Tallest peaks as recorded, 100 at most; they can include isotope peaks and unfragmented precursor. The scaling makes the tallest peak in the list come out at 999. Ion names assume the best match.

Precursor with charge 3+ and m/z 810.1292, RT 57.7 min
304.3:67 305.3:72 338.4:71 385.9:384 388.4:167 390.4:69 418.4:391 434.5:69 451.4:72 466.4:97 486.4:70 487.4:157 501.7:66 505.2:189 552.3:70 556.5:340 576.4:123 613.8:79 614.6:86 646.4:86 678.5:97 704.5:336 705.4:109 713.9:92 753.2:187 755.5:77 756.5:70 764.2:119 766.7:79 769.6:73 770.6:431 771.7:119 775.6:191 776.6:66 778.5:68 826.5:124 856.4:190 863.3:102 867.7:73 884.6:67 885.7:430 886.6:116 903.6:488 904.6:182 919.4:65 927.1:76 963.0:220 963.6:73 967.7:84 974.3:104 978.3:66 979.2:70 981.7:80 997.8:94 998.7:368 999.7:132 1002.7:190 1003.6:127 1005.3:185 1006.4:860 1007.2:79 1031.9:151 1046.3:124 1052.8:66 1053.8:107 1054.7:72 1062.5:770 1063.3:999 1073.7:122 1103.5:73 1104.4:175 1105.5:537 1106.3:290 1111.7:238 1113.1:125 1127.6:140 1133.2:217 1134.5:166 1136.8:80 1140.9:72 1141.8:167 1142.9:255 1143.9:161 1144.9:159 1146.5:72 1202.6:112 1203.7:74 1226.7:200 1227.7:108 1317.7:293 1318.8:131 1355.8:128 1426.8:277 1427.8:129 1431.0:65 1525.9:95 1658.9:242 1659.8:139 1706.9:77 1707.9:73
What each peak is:
* 338.4 = y2
* 770.6 = y3
* 385.9 = y3++
* 885.7 = y4
* 998.7 = y5
* 1111.7 = y6
* 556.5 = y6++
* 1226.7 = y7
* 613.8 = y7++
* 1355.8 = y8
* 678.5 = y8++
* 1426.8 = y9
* 713.9 = y9++
* 1525.9 = y10
* 552.3 = y11+++
* 863.3 = y12++
* 927.1 = y13++
* 963.0 = y14++
* 1006.4 = y15++
* 418.4 = b1
* 505.2 = b2
* 576.4 = b3
* 704.5 = b4
* 775.6 = b5
* 903.6 = b6
* 1002.7 = b7
* 1073.7 = b8
* 1202.6 = b9
* 1317.7 = b10
* 1431.0 = b11
* 1658.9 = b13
* 1046.3 = b14++
* 1127.6 = b15++
* 867.7 = y4-H2O
* 981.7 = y5-NH3
* 1706.9 = y12-H2O
* 487.4 = b2-H2O
* 390.4 = a1
* 705.4 = b4 isotope
* 771.7 = y3 isotope
* 776.6 = b5 isotope
* 886.6 = y4 isotope
* 904.6 = b6 isotope
* 999.7 = y5 isotope
* 1003.6 = b7 isotope
* 1203.7 = b9 isotope
* 1227.7 = y7 isotope
* 1318.8 = b10 isotope
* 1427.8 = y9 isotope
* 1659.8 = b13 isotope
* 1707.9 = y12-H2O isotope
Rank 1: (+304.21)-LSAQAQVAEDILDK(+304.21)YR, 99%
Calculated monoisotopic mass: 2427.3583 Da; Matched intensity: 56%; Bonds covered: 15 of 15; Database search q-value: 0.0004; Observed mass: 2427.366 Da; Residues whose order the peaks leave open: none

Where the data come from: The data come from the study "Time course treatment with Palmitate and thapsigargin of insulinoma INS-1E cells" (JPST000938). Source species: Rattus rattus. The sample: material: INS-1E insulinoma cells; strain: INS-1E. Proteolysis was carried out with trypsin. Instrument: LTQ Orbitrap Velos, CID. Fragment tolerance: 0.5 m/z.